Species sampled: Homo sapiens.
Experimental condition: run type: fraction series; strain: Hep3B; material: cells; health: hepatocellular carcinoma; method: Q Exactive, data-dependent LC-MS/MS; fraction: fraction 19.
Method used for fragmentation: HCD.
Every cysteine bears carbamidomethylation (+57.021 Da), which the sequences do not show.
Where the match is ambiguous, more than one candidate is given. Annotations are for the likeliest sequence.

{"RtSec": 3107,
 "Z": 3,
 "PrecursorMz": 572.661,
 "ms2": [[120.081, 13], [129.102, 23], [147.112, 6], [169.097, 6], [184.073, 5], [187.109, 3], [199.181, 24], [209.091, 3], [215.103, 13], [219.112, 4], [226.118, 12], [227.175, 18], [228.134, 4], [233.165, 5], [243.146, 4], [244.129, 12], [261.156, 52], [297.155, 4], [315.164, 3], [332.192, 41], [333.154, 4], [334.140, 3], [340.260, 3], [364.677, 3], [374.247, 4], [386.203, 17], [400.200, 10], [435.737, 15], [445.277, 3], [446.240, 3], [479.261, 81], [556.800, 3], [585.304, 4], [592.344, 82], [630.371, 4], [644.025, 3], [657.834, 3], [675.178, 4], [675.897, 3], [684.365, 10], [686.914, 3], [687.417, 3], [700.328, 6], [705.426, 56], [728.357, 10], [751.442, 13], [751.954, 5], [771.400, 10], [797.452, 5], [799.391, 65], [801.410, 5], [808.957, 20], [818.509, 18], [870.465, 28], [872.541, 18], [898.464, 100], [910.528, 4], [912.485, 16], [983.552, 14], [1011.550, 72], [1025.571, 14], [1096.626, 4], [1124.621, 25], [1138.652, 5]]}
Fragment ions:
y1 +K 147.112
y2 +N 261.156
y3 +A 332.192
y4 +F 479.261
y5 +L 592.344
y6 +L 705.426
y7 +L 818.509
y11++ 630.371
y12++ +L 686.914
y13++ +E 751.442
y14++ +D 808.957
b2 +VD 215.103
b6 728.357
b6++ 364.677
b7 +A 799.391
b7++ 400.200
b8 +V 898.464
b9 +L 1011.550
b10 +L 1124.621
y1-H2O 129.102
y2-H2O 243.146
y2-NH3 244.129
y3-NH3 315.164
a2 187.109
a7 771.400
a8 870.465
a9 983.552
internal LL-CO 199.181
internal FA 219.112
internal LL 227.175
internal FAN 333.154
internal LLL 340.260
internal LLFA 445.277
internal LFAN 446.240
immonium F 120.081
y12++ isotope 687.417
Best candidate: VDELRDAVLLLFANK
Certainty: confident, 99%
Calculated mass: 1714.9618 Da | Intensity explained: 82% | Protein's organism: Homo sapiens